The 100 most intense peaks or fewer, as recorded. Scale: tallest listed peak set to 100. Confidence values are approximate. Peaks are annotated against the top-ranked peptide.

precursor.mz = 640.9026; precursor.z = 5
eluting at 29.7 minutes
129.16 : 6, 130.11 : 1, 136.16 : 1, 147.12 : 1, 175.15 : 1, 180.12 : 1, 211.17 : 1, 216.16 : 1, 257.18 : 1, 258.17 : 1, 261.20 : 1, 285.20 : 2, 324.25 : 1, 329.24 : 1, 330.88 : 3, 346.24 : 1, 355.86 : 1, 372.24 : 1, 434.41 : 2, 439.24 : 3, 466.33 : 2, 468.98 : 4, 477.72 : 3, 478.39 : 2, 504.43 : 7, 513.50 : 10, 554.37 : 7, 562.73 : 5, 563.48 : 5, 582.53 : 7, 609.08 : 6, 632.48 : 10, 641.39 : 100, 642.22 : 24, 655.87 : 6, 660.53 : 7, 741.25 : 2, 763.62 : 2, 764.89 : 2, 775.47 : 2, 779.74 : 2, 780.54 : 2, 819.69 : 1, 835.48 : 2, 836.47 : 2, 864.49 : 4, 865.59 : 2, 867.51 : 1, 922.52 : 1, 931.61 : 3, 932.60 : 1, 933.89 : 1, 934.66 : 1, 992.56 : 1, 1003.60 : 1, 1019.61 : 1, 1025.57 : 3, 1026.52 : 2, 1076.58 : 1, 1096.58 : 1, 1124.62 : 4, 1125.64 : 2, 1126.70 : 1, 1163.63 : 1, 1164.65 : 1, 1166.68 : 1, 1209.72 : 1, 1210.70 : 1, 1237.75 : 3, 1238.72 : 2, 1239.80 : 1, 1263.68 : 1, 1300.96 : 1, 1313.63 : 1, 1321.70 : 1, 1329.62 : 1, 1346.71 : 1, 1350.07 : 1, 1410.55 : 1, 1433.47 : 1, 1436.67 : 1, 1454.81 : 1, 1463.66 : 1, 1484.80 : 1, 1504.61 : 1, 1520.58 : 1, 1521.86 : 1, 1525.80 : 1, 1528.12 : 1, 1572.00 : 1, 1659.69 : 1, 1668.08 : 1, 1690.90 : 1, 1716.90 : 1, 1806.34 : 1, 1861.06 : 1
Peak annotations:
175.15 → y1
329.24 → y3
554.37 → y5
346.24 → y6 2+
835.48 → y8
922.52 → y9
1019.61 → y10
1076.58 → y11
1163.63 → y12
582.53 → y12 2+
1525.80 → y15
763.62 → y15 2+
933.89 → y18 2+
867.51 → b7
434.41 → b7 2+
477.72 → b8 2+
1025.57 → b9
513.50 → b9 2+
1124.62 → b10
562.73 → b10 2+
1237.75 → b11
439.24 → y4-H2O
466.33 → a4
1096.58 → a10
1209.72 → a11
1125.64 → b10 isotope
1164.65 → y12 isotope
1238.72 → b11 isotope
Possible sequences:
- AHREMLESAVLPPEDM(+15.99)SQSGPSGSHPQGPR - confident, 99%
Modifications: oxidation on M16
Chemical formula: C132H210N42O47S2
Precursor error: -0.3 ppm
Matched intensity: 23%
From protein: Ribosomal RNA processing protein 1 homolog B (RRP1B, Q14684)
Organism: Homo sapiens
Neutral mass: 3199.477 Da
Order not fixed by the main ion series: A1-E7, P13-D15, M16-Q18, G23-S24, P26-Q27, G28-P29

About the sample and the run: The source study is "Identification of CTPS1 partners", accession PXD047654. The biological material was derived from Homo sapiens. The study asks which proteins associate with the CTP synthetase CTPS1. GFP-tagged CTPS1 or GFP alone was stably expressed in CTPS1-knockout HEK293T cells and pulled down with anti-GFP beads for interactor identification by LC-MS/MS, with four independent samples per bait. Sample conditions: strain: HEK293T; material: cells; extract: GFP-Trap immunoprecipitate, on-bead tryptic digest. Proteolytic enzyme: trypsin. MS2 spectra: HCD, acquired on Orbitrap Fusion. Low-resolution MS/MS; allow 0.5 m/z on fragment masses.